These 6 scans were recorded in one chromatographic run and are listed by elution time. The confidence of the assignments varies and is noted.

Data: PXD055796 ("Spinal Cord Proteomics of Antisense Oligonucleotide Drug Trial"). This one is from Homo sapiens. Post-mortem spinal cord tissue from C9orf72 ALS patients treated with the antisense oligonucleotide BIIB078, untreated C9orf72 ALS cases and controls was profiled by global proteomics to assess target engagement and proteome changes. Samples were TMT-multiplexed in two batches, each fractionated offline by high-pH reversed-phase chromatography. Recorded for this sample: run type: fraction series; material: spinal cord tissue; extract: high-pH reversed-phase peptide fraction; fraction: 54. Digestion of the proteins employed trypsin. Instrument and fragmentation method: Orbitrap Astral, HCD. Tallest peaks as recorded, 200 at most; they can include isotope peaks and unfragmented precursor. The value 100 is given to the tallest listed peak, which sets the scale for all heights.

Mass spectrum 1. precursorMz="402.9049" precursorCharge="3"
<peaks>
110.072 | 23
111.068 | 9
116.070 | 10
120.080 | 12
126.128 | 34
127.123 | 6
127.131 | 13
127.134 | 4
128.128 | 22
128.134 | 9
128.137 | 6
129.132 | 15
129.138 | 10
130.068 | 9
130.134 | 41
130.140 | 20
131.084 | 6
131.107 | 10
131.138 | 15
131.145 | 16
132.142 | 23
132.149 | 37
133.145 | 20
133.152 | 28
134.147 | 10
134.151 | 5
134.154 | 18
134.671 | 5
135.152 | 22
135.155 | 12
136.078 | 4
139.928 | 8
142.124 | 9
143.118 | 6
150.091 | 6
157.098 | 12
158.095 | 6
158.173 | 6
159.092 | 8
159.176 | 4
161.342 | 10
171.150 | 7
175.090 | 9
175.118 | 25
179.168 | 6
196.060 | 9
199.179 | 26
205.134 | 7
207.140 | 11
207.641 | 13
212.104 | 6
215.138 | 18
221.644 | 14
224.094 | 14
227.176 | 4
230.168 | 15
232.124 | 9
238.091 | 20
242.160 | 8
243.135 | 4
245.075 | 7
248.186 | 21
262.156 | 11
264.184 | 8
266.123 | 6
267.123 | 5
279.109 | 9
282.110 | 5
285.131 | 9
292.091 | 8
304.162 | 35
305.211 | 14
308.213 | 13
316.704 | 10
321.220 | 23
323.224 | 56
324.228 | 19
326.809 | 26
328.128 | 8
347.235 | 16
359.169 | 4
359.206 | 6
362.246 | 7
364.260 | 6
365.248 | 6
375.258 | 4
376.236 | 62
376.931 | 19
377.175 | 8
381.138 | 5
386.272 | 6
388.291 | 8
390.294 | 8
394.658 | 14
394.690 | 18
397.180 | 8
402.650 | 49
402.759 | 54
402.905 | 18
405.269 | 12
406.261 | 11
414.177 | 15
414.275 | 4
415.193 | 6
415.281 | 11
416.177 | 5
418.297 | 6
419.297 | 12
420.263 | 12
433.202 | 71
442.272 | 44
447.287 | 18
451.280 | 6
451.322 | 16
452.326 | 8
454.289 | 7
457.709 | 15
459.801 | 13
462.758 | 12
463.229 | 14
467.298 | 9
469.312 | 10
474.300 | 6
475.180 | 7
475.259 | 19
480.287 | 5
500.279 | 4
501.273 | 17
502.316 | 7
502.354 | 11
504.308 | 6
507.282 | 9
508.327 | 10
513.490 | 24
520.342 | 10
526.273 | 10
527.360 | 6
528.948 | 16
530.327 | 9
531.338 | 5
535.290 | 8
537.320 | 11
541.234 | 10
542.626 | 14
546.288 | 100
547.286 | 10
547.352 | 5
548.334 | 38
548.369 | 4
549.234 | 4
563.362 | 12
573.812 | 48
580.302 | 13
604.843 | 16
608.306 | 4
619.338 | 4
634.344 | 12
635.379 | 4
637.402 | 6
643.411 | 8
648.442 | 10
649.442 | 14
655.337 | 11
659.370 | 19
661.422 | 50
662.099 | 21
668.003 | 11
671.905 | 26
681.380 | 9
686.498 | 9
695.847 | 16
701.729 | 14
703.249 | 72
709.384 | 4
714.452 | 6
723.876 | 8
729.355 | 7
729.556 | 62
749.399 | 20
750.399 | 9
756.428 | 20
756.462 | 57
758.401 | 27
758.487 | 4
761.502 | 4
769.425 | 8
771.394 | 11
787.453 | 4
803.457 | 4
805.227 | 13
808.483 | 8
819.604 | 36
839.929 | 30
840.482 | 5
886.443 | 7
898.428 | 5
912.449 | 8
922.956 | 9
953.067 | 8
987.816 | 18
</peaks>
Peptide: (+304.21)-AATIIEER
Certainty: near certain, 98%
Elemental formula: C46[13C]7H92N12[15N]2O17; Theoretical neutral mass: 1205.6940 Da; Bond coverage: 6 of 7; Source protein: A-kinase anchor protein 12 (AKAP12, Q02952); Species: Homo sapiens
Fragment matches: tag reporter at 126.128, tag reporter at 127.123, tag reporter at 127.131, tag reporter at 127.134, tag reporter at 128.128, tag reporter at 128.134, tag reporter at 128.137, tag reporter at 129.132, tag reporter at 129.138, tag reporter at 130.134, tag reporter at 130.140, tag reporter at 131.138, tag reporter at 131.145, tag reporter at 132.142, tag reporter at 132.149, tag reporter at 133.145, tag reporter at 133.152, tag reporter at 134.147, tag reporter at 134.151, tag reporter at 134.154, tag reporter at 135.152, tag reporter at 135.155, y1 at 175.118, y2 at 304.162, intact tag at 305.211, prec^3+ at 402.905, y3-H2O at 415.193, y3-NH3 at 416.177, a2 at 419.297, y3 at 433.202, b2 at 447.287, a3 at 520.342, b3-H2O at 530.327, y4 at 546.288, b3 at 548.334, b4-H2O at 643.411, y5 at 659.370, b4 at 661.422

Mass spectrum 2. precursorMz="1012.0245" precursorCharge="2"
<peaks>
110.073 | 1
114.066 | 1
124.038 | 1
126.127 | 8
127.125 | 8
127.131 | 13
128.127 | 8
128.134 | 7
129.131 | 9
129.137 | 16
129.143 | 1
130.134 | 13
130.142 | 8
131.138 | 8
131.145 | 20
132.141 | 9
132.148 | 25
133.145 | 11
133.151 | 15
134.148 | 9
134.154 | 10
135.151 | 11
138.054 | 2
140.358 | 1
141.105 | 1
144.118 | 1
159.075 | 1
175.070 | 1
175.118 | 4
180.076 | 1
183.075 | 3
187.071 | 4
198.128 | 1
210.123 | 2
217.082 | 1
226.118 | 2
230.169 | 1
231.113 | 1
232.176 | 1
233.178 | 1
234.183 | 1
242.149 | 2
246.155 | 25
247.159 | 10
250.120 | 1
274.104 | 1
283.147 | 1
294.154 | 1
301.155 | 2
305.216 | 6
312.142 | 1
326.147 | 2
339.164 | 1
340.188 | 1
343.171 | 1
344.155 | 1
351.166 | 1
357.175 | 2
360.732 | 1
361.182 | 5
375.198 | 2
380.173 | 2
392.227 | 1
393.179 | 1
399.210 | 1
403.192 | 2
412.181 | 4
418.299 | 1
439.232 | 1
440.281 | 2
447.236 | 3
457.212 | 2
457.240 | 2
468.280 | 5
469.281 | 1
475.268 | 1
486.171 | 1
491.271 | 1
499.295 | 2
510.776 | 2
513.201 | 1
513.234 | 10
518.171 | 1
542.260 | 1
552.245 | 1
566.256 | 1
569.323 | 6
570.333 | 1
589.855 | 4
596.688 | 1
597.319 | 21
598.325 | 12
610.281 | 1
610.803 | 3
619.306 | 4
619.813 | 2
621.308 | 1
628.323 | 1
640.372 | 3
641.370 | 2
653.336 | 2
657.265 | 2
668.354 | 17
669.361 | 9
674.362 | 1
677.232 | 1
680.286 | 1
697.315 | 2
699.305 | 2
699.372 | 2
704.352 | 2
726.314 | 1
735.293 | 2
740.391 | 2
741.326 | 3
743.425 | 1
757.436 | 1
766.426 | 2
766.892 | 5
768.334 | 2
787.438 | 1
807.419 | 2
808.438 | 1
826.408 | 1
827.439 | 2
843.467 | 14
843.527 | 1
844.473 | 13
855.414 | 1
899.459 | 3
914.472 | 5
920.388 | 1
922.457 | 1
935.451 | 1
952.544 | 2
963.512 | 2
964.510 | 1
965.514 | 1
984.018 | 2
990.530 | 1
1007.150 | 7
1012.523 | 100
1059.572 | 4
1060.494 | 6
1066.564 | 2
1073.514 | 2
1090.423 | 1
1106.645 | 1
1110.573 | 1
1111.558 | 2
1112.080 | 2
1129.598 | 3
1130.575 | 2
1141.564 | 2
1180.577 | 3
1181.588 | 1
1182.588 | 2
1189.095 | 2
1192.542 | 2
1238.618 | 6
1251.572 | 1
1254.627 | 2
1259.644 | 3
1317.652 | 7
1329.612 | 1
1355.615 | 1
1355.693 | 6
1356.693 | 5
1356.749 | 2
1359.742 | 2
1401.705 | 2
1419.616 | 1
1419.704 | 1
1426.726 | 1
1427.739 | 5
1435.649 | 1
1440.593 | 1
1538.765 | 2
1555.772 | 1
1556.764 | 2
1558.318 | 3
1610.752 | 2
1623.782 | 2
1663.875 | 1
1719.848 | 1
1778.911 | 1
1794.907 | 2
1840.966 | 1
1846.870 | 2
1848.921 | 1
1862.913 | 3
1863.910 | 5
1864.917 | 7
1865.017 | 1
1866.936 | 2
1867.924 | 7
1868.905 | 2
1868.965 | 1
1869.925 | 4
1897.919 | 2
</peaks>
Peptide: (+304.21)-YEAPQATDGLAGALDAR
Certainty: near certain, 99%
Elemental formula: C81[13C]7H140N22[15N]2O30; Theoretical neutral mass: 2022.0343 Da; Bond coverage: 8 of 16; Source protein: Target of Myb1 membrane trafficking protein (TOM1, O60784); Species: Homo sapiens
Fragment matches: tag reporter at 126.127, tag reporter at 127.125, tag reporter at 127.131, tag reporter at 128.127, tag reporter at 128.134, tag reporter at 129.131, tag reporter at 129.137, tag reporter at 129.143, tag reporter at 130.134, tag reporter at 130.142, tag reporter at 131.138, tag reporter at 131.145, tag reporter at 132.141, tag reporter at 132.148, tag reporter at 133.145, tag reporter at 133.151, tag reporter at 134.148, tag reporter at 134.154, tag reporter at 135.151, y1 at 175.118, internal-GLA at 242.149, y2 at 246.155, y2 isotope at 247.159, internal-TDG at 274.104, intact tag at 305.216, y3-H2O at 343.171, y3-NH3 at 344.155, internal-DGLA at 357.175, y3 at 361.182, a1 at 440.281, y4-NH3 at 457.240, b1 at 468.280, b1 isotope at 469.281, a2 at 569.323, b2 at 597.319, b2 isotope at 598.325, y13-NH3^2+ at 621.308, b3 at 668.354, b3 isotope at 669.361, y9 at 843.467, y9 isotope at 844.473, y12 at 1130.575, b8 at 1180.577, b8 isotope at 1181.588, y14 at 1355.693, y14 isotope at 1356.693, y15 at 1426.726, y16 at 1555.772, y16 isotope at 1556.764, b16 at 1848.921

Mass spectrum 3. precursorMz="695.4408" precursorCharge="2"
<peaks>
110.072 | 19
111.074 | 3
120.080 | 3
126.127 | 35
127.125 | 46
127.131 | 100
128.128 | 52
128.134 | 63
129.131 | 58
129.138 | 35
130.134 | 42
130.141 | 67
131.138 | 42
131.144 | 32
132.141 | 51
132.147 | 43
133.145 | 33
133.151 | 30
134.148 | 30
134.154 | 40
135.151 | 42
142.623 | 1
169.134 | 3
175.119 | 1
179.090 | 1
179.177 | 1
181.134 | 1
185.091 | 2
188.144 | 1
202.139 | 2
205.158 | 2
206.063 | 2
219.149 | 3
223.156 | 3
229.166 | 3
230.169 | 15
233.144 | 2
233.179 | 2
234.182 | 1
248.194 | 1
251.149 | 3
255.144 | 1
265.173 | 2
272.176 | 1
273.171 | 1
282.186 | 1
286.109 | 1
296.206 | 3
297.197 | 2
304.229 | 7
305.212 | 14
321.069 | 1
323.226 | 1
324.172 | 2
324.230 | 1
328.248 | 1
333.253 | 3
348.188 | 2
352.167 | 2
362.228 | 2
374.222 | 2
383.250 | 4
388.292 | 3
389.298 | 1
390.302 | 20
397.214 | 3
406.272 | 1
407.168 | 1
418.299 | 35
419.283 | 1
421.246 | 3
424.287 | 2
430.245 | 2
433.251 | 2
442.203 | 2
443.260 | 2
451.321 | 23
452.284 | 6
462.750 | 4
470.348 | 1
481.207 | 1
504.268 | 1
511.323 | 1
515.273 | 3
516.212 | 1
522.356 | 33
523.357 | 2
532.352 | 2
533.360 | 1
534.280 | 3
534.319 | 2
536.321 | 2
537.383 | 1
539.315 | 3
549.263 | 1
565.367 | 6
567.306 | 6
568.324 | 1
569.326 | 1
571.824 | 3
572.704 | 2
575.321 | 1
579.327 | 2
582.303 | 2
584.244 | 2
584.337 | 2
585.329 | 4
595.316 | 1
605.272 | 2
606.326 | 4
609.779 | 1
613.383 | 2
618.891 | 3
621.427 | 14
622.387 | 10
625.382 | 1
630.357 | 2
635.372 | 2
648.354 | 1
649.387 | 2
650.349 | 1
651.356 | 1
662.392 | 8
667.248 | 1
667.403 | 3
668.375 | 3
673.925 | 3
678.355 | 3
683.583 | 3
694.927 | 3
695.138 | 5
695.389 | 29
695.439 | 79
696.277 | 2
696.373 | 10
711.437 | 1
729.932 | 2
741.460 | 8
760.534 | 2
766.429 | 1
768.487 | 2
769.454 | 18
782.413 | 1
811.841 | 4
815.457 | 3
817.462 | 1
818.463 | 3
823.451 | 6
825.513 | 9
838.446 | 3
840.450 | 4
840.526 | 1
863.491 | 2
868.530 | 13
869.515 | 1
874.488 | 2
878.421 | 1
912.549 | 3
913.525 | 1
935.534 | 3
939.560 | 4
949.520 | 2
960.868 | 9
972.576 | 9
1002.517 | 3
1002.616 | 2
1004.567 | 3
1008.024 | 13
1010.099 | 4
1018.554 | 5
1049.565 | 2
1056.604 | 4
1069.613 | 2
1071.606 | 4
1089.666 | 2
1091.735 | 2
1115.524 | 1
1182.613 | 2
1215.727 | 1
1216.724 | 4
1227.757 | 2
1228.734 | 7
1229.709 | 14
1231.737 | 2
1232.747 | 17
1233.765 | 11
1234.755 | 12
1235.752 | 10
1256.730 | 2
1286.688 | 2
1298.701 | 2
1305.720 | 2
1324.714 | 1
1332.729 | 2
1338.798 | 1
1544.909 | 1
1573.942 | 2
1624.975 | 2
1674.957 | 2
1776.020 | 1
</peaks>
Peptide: (+304.21)-IFGFVAK(+304.21)
Certainty: near certain, 99%
Elemental formula: C56[13C]14H110N10[15N]4O14; Theoretical neutral mass: 1388.8677 Da; Bond coverage: 6 of 6
Fragment matches: imm(F) at 120.080, tag reporter at 126.127, tag reporter at 127.125, tag reporter at 127.131, tag reporter at 128.128, tag reporter at 128.134, tag reporter at 129.131, tag reporter at 129.138, tag reporter at 130.134, tag reporter at 130.141, tag reporter at 131.138, tag reporter at 131.144, tag reporter at 132.141, tag reporter at 132.147, tag reporter at 133.145, tag reporter at 133.151, tag reporter at 134.148, tag reporter at 134.154, tag reporter at 135.151, intact tag at 305.212, internal-FGF at 352.167, a1 at 390.302, b1 at 418.299, y1 at 451.321, y2 at 522.356, y2 isotope at 523.357, b2 at 565.367, y3 at 621.427, b3 at 622.387, prec^2+ at 695.439, a4 at 741.460, y4 at 768.487, b4 at 769.454, y5 at 825.513, a5 at 840.526, b5 at 868.530, b6 at 939.560, y6 at 972.576

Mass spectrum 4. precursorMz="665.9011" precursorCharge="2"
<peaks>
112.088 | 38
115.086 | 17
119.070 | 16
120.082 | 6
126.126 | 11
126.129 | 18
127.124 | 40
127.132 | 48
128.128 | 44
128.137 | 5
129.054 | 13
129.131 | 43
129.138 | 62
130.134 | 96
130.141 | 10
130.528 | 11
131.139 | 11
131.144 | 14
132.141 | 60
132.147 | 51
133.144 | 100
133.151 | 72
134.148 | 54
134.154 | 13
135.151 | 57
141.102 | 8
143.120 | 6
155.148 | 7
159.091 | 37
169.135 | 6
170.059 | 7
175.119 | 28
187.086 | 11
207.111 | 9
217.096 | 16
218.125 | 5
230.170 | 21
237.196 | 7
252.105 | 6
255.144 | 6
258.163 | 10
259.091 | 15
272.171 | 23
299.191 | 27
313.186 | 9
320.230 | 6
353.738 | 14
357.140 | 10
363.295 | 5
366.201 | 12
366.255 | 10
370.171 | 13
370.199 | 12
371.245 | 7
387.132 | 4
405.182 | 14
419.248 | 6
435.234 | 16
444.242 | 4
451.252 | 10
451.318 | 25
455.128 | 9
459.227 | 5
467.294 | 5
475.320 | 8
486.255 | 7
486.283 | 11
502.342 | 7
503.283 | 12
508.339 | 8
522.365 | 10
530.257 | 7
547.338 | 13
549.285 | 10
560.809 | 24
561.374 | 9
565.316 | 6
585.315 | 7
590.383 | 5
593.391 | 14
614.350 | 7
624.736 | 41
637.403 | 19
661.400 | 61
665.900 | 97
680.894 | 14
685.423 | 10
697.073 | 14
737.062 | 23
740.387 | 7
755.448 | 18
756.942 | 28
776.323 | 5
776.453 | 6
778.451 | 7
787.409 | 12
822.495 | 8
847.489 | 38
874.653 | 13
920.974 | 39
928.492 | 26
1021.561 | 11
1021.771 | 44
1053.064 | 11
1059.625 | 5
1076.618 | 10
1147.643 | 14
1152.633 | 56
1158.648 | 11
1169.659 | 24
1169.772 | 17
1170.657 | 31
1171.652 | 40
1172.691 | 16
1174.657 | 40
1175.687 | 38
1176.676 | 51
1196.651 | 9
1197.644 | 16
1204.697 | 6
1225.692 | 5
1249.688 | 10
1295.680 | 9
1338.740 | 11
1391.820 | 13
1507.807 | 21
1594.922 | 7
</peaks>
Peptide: (+304.21)-GLWWLVPR
Certainty: very likely, 90%
Elemental formula: C60[13C]7H100N14[15N]2O12; Theoretical neutral mass: 1329.7882 Da; Bond coverage: 6 of 7; Source protein: Opalin (OPALIN, Q96PE5); Species: Homo sapiens
Fragment matches: imm(R-NH3) at 112.088, tag reporter at 126.126, tag reporter at 126.129, tag reporter at 127.124, tag reporter at 127.132, tag reporter at 128.128, tag reporter at 128.137, tag reporter at 129.131, tag reporter at 129.138, tag reporter at 130.134, tag reporter at 130.141, tag reporter at 131.139, tag reporter at 131.144, tag reporter at 132.141, tag reporter at 132.147, tag reporter at 133.144, tag reporter at 133.151, tag reporter at 134.148, tag reporter at 134.154, tag reporter at 135.151, imm(W) at 159.091, y1 at 175.119, y2-NH3 at 255.144, y2 at 272.171, y3 at 371.245, y4-NH3 at 467.294, b2 at 475.320, b3 at 661.400, prec^2+ at 665.900, b4 at 847.489, b6 at 1059.625

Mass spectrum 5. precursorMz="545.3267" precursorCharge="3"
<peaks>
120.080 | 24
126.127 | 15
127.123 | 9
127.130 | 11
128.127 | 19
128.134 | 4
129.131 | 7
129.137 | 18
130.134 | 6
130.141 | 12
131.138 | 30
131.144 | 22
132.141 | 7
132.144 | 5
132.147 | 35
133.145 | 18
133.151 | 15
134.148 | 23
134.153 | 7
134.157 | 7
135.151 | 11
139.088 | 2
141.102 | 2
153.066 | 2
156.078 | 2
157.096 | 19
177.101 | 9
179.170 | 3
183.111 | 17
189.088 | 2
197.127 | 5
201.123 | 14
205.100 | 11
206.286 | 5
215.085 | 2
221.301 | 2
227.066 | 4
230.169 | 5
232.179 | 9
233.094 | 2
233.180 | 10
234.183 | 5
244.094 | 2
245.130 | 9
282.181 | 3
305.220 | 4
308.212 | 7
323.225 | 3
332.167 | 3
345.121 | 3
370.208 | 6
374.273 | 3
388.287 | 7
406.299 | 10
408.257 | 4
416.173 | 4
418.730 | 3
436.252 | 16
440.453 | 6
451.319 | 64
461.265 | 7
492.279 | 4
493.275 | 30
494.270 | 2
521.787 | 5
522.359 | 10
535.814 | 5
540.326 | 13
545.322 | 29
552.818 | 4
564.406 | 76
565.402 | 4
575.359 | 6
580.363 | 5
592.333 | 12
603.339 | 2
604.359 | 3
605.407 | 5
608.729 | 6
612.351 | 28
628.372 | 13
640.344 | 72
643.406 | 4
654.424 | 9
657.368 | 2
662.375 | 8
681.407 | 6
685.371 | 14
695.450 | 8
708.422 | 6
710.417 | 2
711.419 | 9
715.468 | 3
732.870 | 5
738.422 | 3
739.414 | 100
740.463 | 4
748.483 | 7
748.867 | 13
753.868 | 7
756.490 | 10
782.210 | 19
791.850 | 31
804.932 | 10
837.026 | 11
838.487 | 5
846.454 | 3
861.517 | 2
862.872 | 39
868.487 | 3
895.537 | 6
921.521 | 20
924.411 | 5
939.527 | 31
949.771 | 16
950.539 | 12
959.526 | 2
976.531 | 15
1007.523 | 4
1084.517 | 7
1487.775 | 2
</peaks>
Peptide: (+304.21)-MGFVVTMLK(+304.21)
Certainty: near certain, 99%
Elemental formula: C63[13C]14H130N12[15N]4O17S2; Theoretical neutral mass: 1632.9592 Da; Bond coverage: 8 of 8; Source protein: Protein zer-1 homolog (ZER1, Q7Z7L7); Species: Homo sapiens
Fragment matches: imm(F) at 120.080, tag reporter at 126.127, tag reporter at 127.123, tag reporter at 127.130, tag reporter at 128.127, tag reporter at 128.134, tag reporter at 129.131, tag reporter at 129.137, tag reporter at 130.134, tag reporter at 130.141, tag reporter at 131.138, tag reporter at 131.144, tag reporter at 132.141, tag reporter at 132.144, tag reporter at 132.147, tag reporter at 133.145, tag reporter at 133.151, tag reporter at 134.148, tag reporter at 134.153, tag reporter at 134.157, tag reporter at 135.151, internal-VT-H2O at 183.111, internal-VT at 201.123, internal-TM-CO at 205.100, internal-TM-H2O at 215.085, internal-TM at 233.094, internal-ML at 245.130, a1 at 408.257, b1 at 436.252, y1 at 451.319, b2 at 493.275, y2 at 564.406, a3 at 612.351, b3 at 640.344, y3 at 695.450, a4 at 711.419, b4 at 739.414, b5 at 838.487, b6-H2O at 921.521, b6 at 939.527

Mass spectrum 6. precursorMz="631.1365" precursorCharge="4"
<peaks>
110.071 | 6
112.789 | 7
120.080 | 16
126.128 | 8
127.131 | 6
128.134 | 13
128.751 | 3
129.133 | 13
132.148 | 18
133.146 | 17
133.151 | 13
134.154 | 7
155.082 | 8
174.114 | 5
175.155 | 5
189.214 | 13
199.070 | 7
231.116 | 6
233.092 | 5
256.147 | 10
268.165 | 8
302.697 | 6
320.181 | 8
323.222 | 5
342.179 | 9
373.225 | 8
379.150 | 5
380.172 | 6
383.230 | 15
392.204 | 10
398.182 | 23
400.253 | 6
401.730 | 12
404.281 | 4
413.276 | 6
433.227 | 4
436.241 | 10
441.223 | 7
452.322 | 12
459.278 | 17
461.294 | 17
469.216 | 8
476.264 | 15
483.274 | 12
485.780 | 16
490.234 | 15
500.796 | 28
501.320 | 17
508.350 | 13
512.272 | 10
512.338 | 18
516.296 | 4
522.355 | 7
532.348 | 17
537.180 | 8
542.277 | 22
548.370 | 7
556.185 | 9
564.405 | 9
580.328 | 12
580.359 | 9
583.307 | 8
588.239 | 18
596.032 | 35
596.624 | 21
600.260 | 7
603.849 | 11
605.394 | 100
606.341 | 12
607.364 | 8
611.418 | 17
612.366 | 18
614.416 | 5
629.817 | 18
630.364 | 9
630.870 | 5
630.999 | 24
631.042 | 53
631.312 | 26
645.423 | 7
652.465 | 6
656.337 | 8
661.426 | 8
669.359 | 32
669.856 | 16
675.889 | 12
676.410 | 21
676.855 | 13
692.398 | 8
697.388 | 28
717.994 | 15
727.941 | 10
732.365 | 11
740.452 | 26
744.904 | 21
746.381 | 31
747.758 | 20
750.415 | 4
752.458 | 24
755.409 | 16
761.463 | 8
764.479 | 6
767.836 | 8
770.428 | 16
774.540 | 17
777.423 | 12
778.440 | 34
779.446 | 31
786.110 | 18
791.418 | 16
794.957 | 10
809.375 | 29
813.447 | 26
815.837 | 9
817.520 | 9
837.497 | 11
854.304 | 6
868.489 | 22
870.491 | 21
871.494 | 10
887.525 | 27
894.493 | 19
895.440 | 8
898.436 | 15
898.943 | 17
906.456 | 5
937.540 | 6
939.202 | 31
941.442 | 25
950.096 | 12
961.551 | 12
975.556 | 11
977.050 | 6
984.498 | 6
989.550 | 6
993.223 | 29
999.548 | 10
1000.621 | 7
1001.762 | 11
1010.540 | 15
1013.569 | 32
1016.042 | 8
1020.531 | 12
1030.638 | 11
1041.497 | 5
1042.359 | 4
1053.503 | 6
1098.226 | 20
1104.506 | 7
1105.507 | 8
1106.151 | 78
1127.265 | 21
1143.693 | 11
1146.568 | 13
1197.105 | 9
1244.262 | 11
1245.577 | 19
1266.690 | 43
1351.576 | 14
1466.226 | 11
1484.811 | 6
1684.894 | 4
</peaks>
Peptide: (+304.21)-VLQTAAIPSLPTGLFVSAK(+304.21)
Certainty: toss-up, 60%
Fragment matches: imm(F) at 120.080, tag reporter at 126.128, tag reporter at 127.131, tag reporter at 128.134, tag reporter at 129.133, tag reporter at 132.148, tag reporter at 133.146, tag reporter at 133.151, tag reporter at 134.154, b1 at 404.281, y2 at 522.355, y9-NH3^2+ at 603.849, y9^2+ at 612.366, b3 at 645.423, b5 at 817.520